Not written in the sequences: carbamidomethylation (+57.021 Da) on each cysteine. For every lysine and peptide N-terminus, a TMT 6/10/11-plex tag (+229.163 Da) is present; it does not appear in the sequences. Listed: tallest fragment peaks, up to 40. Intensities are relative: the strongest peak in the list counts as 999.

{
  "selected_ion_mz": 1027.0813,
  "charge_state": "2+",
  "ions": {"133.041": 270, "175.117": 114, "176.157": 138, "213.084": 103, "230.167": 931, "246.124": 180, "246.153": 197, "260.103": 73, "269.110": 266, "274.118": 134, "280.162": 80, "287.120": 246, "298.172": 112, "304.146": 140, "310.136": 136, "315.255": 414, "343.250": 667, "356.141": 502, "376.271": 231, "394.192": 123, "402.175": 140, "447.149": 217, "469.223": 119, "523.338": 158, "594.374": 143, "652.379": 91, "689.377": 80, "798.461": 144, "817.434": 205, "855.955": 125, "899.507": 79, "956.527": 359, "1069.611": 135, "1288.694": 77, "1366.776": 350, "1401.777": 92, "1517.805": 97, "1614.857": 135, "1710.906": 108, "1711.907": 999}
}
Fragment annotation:
175.117  y1
230.167  whole tag
246.153  y2
310.136  int. PPD
315.255  a1
343.250  b1
652.379  b4
855.955  y16++
1288.694  y12
1401.777  y13
1710.906  y16
Proposed peptide: LPPDIGSLTELTVLEAR
Probability: 90%
Also possible: n/a
Modified residues: only the fixed ones
Calculated monoisotopic mass: 2052.1670 Da
Protein's organism: Nematostella vectensis
Neutral mass: 2052.148 Da
Order not fixed by the main ion series: P2-D4, G6-E15

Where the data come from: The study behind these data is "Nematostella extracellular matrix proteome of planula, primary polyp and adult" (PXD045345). The sample was prepared from Nematostella vectensis. The proteins had been digested by trypsin. The data come from Q Exactive.